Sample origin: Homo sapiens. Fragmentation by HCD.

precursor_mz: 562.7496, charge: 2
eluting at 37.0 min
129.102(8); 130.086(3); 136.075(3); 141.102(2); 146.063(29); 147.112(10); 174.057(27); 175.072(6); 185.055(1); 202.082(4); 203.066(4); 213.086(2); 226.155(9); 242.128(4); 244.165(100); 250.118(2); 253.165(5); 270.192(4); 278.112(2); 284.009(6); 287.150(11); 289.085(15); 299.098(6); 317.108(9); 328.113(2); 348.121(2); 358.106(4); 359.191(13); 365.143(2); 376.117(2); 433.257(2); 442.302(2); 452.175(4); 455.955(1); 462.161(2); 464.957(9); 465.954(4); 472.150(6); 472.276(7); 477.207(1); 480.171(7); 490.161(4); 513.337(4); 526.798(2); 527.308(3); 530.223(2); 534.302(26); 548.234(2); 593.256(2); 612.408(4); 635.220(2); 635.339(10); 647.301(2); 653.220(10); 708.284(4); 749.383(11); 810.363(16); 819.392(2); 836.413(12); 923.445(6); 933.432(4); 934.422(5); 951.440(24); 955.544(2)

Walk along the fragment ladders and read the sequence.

Converting the precursor at m/z 562.7496 (2+) to neutral mass gives 1123.485 Da.

y fragments, read from the C-terminus, starting with one water and one proton (19.018):
y1 147.112: +128.094 = K
y2 244.165: +97.053 = P
y3 359.191: +115.026 = D
y4 472.276: +113.085 = L/I
y5 635.339: +163.063 = Y
y6 749.383: +114.044 = N
y7 836.413: +87.030 = S
y8 951.440: +115.027 = D
From the final y ion to the full peptide (MH+): 173.05 = M with the terminal +42.01

The b series goes from the N-terminus, and its starting value is a proton (1.007):
b1 174.057: +173.050 = M with the terminal +42.01
b2 289.085: +115.028 = D
b3 376.117: +87.032 = S
b4 490.161: +114.044 = N
b5 653.220: +163.059 = Y

Peptide: (+42.01)-MDSNYIDPK | calculated mass: 1123.486 Da. Note that the steps do not separate L from I.

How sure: 99%
Assigned peaks: 244.165 (y(2)), 146.063 (a(1)), 174.057 (b(1)), 951.440 (y(8)), 289.085 (b(2)), 359.191 (y(3)), 836.413 (y(7)), 749.383 (y(6)), 635.339 (y(5)), 653.220 (b(5)), 147.112 (y(1)), 226.155 (y(2)-H2O), 317.108 (internal DSN), 129.102 (y(1)-H2O), 472.276 (y(4)), 480.171 (internal DSNY), 175.072 (internal DS-CO), 472.150 (b(4)-H2O), 299.098 (internal DSN-H2O), 490.161 (b(4)), 203.066 (internal DS), 202.082 (internal SN), 358.106 (b(3)-H2O), 933.432 (y(8)-H2O), 130.086 (y(1)-NH3), 136.075 (Imm-Y), 365.143 (internal SNY), 213.086 (internal DP), 462.161 (a(4)), 376.117 (b(3)), 250.118 (internal NY-CO), 819.392 (y(7)-NH3), 278.112 (internal NY), 348.121 (a(3)), 185.055 (internal DS-H2O)